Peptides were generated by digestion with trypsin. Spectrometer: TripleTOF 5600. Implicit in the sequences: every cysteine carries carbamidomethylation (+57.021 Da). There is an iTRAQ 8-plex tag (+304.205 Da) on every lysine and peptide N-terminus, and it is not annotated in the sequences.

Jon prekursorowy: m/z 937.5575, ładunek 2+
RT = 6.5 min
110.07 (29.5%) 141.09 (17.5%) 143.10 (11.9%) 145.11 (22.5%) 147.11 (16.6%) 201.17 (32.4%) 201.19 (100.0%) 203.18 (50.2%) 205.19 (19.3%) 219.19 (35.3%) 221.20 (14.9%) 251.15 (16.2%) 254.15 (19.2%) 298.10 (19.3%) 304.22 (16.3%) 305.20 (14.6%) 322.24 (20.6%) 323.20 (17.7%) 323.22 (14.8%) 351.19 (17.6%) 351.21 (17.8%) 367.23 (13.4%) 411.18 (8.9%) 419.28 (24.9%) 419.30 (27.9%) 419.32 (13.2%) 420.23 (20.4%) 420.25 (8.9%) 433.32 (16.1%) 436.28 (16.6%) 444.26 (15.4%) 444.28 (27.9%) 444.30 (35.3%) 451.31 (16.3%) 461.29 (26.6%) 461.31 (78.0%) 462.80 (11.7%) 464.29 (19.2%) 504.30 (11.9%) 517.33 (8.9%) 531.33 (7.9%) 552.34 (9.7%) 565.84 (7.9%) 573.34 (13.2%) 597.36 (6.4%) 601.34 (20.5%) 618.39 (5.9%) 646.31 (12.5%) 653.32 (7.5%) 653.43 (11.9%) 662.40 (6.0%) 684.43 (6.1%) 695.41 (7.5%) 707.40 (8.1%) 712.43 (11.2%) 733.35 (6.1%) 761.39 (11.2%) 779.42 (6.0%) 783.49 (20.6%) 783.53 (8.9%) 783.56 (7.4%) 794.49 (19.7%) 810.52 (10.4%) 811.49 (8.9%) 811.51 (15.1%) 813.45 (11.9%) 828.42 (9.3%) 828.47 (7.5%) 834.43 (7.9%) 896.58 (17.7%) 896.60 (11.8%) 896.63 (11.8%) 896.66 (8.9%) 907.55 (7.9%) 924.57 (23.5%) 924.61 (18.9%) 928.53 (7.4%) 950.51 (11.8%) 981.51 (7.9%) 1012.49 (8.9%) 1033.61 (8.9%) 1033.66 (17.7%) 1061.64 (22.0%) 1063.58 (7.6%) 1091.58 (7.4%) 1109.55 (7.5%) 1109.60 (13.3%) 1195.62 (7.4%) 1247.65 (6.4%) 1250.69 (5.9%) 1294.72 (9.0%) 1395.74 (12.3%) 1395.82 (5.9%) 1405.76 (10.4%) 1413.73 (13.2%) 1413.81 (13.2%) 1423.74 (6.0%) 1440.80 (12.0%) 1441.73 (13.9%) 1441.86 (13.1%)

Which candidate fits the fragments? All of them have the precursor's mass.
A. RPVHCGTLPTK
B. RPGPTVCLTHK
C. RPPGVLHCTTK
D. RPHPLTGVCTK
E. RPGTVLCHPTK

Answer: C

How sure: 99%
Peak labels: 451.31 is y1+, 653.43 is y3+, 813.45 is y4+, 950.51 is y5+, 1063.58 is y6+, 707.40 is y10++, 461.31 is b1+, 712.43 is b4+, 811.51 is b5+, 924.57 is b6+, 462.80 is b6++, 1061.64 is b7+, 531.33 is b7++, 601.34 is y8-H2O++, 1395.74 is y10-H2O+, 695.41 is b4-NH3+, 794.49 is b5-NH3+, 907.55 is b6-NH3+, 1405.76 is b10-H2O+, 433.32 is a1+, 928.53 is p-H2O++, 254.15 is int. PGV, 367.23 is int. PGVL, 411.18 is int. LHC, 464.29 is int. PPGVL, 110.07 is immonium H